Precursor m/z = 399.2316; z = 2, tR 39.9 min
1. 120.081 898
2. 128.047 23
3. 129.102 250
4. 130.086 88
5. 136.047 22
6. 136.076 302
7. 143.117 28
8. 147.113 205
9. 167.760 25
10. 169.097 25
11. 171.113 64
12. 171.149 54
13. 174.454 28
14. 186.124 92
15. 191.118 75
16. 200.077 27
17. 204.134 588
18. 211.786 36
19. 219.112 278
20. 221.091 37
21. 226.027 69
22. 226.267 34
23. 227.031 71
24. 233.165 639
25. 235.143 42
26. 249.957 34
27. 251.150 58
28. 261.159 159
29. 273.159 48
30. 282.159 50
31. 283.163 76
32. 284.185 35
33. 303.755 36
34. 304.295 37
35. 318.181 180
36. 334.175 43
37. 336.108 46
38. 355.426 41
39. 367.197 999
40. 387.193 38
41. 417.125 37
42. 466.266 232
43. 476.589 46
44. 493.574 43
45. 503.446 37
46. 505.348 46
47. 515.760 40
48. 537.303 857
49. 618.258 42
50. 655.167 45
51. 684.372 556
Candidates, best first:
* IFAVYGK: 99%
Chemical formula: C40H60N8O9
Calculated monoisotopic mass: 796.4483 Da
Explained intensity: 84%
Taxon: Candidatus Thiodictyon
Precursor neutral mass: 796.449 Da
Stretches of unproven order: none
Fragment annotation: 120.08 F immonium | 129.10 y1-H2O | 130.09 y1-NH3 | 136.08 Y immonium | 143.12 AV-CO internal | 147.11 y1 | 171.11 AV internal | 186.12 y2-H2O | 191.12 FA-CO internal | 204.13 y2 | 219.11 FA internal | 221.09 YG internal | 233.17 a2 | 261.16 b2 | 318.18 FAV internal | 334.18 y6-NH3++ | 367.20 y3 | 466.27 y4 | 537.30 y5 | 684.37 y6

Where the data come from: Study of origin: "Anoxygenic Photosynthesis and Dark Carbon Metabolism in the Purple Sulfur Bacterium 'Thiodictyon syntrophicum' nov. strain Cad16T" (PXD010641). The sample originates from Candidatus Thiodictyon syntrophicum str. Cad16. Enzymatic digestion was performed using trypsin. Measured on Q Exactive (HCD).